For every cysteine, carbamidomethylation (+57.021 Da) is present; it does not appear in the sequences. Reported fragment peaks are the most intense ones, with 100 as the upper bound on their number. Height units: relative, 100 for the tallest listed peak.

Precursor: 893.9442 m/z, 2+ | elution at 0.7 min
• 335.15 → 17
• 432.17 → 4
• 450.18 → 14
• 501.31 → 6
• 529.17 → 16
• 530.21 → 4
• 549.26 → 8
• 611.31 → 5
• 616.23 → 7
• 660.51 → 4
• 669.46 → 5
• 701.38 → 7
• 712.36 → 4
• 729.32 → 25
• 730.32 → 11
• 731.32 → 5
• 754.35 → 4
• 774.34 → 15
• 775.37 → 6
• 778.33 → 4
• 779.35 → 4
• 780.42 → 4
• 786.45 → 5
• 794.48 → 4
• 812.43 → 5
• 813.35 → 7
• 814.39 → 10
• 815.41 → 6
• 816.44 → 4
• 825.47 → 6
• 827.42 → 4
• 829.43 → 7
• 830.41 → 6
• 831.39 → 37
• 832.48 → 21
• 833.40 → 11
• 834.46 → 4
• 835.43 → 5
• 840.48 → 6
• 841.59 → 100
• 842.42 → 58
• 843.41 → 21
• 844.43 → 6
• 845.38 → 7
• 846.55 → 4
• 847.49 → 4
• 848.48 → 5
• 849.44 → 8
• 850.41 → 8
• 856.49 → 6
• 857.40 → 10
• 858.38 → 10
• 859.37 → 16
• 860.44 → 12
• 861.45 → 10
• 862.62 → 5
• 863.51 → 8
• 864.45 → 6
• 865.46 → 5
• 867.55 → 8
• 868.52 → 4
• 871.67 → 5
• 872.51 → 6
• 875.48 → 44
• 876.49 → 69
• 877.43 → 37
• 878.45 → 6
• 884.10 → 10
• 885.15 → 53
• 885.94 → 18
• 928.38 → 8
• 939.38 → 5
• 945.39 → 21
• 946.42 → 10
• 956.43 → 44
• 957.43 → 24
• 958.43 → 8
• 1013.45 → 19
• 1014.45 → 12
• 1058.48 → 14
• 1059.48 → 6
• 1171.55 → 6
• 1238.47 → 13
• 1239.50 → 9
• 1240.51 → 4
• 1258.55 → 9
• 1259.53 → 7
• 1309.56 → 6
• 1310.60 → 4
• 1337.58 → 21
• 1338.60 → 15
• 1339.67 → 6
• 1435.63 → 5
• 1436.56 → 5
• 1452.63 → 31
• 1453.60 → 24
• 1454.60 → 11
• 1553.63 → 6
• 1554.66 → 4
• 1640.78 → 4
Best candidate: RENESLLNGPQVDTSK - high, 99%
Modifications: none; Molecular formula: C73H123N23O29; Theoretical neutral mass: 1785.8857 Da; Backbone bonds with an ion: 11 of 15; Order taken from the database: R1-E4, P10-Q11
Peak labels: {"335.15": "y3", "450.18": "y4", "549.26": "y5", "774.34": "y7", "831.39": "y8", "945.39": "y9", "1058.48": "y10", "1171.55": "y11", "1258.55": "y12", "529.17": "b4", "616.23": "b5", "729.32": "b6", "956.43": "b8", "1013.45": "b9", "1238.47": "b11", "1337.58": "b12", "1452.63": "b13", "1553.63": "b14", "1640.78": "b15", "432.17": "y4-H2O", "813.35": "y8-H2O", "928.38": "y9-NH3", "712.36": "b6-NH3", "825.47": "b7-NH3", "939.38": "b8-NH3", "1435.63": "b13-NH3", "701.38": "a6", "814.39": "a7 or y8-NH3", "885.15": "p-H2O(2+)", "530.21": "b4 isotope", "730.32": "b6 isotope", "775.37": "y7 isotope", "832.48": "y8 isotope", "946.42": "y9 isotope", "957.43": "b8 isotope", "1014.45": "b9 isotope", "1059.48": "y10 isotope", "1239.50": "b11 isotope", "1259.53": "y12 isotope", "1338.60": "b12 isotope", "1436.56": "b13-NH3 isotope", "1453.60": "b13 isotope", "1554.66": "b14 isotope"}

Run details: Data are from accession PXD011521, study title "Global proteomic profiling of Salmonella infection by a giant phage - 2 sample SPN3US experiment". The proteins underwent trypsin digestion. Run on LTQ Orbitrap Velos. The fragment scans are low resolution (about ±0.5 m/z).